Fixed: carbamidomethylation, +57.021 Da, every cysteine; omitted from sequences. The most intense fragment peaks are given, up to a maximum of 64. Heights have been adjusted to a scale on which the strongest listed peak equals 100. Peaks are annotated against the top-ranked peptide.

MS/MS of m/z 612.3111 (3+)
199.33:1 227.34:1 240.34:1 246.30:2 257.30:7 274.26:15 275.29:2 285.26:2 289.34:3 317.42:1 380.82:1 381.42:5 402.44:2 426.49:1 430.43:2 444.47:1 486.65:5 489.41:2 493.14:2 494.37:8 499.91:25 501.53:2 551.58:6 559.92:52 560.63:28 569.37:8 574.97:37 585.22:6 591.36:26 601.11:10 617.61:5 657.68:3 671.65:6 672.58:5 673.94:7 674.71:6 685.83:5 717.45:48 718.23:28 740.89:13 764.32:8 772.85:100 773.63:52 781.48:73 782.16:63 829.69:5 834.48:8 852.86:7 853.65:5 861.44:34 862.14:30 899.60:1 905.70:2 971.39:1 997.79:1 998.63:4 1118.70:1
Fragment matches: 274.26 (b2), 381.42 (y3), 402.44 (b3), 486.65 (y8^2), 494.37 (y4), 501.53 (b8^2), 559.92 (y9^2), 574.97 (y14^3), 617.61 (y10^2), 671.65 (b11^2), 673.94 (y11^2), 717.45 (b6 or y12^2), 781.48 (y13^2), 834.48 (y7), 861.44 (y14^2), 1118.70 (y9)
Suggested sequence: ICQSLDFHNLIISM[Oxidation]K
Confidence: 0.99
Modifications: oxidation on M14; Calculated monoisotopic mass: 1833.9117 Da; Bonds covered: 10 of 14; Precursor neutral mass: 1833.911 Da; Order not fixed by the main ion series: N9-I11, S13-K15

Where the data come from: Species listed for the study: Synechococcus sp. and Picosynechococcus sp. PCC 7002. The sample: strain: PCC 7002; material: cells; medium: A+ medium, 37 °C, continuous light; treatment: biotin-phenol 2.5 mM 30 min then H2O2 10 mM 1 min (APEX2 labelling); extract: streptavidin enrichment of biotinylated proteins, on-bead trypsin digest. Protease: trypsin. The data come from Q Exactive HF-X. The fragment scans are low resolution (about ±0.5 m/z).